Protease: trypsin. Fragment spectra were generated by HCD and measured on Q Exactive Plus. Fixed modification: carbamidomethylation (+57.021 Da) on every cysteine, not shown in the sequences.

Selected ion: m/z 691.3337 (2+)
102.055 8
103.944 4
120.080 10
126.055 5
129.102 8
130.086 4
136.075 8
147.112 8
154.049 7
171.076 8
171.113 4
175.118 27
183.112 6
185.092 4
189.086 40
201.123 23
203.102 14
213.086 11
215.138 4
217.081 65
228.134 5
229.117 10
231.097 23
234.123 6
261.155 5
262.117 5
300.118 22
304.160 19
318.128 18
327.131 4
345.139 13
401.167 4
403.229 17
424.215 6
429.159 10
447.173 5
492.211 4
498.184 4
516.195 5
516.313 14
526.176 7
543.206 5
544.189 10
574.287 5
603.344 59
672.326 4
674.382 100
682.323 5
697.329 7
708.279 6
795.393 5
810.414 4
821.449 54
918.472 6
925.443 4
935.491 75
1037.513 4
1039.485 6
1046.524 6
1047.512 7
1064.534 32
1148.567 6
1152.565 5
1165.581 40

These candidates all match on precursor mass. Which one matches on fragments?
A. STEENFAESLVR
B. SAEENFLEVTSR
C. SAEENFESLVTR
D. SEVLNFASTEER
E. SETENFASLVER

The answer is E. Matched b and y ions: 10 for A, 1 for B, 1 for C, 4 for D and 14 for E.

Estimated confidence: firm
Assigned peaks: 175.118 = y1 | 304.160 = y2 | 403.229 = y3 | 516.313 = y4 | 603.344 = y5 | 674.382 = y6 | 821.449 = y7 | 935.491 = y8 | 1064.534 = y9 | 1165.581 = y10 | 217.081 = b2 | 318.128 = b3 | 447.173 = b4 | 708.279 = b6 | 918.472 = y8-NH3 | 1046.524 = y9-H2O | 1047.512 = y9-NH3 | 574.287 = y10-H2O^2 | 300.118 = b3-H2O | 429.159 = b4-H2O | 543.206 = b5-H2O | 544.189 = b5-NH3 | 189.086 = a2 | 682.323 = p-H2O^2 | 183.112 = internal SL-H2O | 201.123 = internal SL | 203.102 = internal ET-CO | 213.086 = internal ET-H2O | 229.117 = internal VE | 231.097 = internal ET | 234.123 = internal NF-CO | 262.117 = internal NF | 327.131 = internal TEN-H2O | 345.139 = internal TEN | 492.211 = internal TENF | 102.055 = immonium E | 120.080 = immonium F